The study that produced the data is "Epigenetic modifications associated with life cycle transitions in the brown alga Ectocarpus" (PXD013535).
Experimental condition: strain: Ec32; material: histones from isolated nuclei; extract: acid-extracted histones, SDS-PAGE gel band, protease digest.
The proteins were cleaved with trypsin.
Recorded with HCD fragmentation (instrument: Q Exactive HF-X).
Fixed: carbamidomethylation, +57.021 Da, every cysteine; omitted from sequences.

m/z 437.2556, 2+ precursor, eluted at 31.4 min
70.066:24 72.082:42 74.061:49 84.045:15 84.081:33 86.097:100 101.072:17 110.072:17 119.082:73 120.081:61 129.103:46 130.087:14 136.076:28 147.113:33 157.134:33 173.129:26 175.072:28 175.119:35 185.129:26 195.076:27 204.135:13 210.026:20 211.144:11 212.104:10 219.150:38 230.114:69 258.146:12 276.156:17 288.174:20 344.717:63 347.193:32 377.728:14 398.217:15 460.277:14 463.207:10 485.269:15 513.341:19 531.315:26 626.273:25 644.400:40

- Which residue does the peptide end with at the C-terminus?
  K (lysine).

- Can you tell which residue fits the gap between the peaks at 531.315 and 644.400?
  The gap is 113.085, which matches leucine or isoleucine (L/I), residue mass 113.084.

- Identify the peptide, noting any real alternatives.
  TQLAIAEK
Assignment confidence: 99%

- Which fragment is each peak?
  y1 147.113, y2 276.156, y3 347.193, y4 460.277, y5 531.315, y6 644.400, b2 230.114, y1-H2O 129.103, y1-NH3 130.087, y2-H2O 258.146, y7-H2O++ 377.728, b2-H2O 212.104, a1 74.061, immonium E-H2O 84.045, immonium K-NH3 84.081, immonium L/I 86.097, immonium Q 101.072

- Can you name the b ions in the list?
  b2.

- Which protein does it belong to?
  Eukaryotic translation initiation factor 3 subunit F (EIF3f, D8LDJ7), residues 310 to 317.

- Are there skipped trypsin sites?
  No missed cleavages.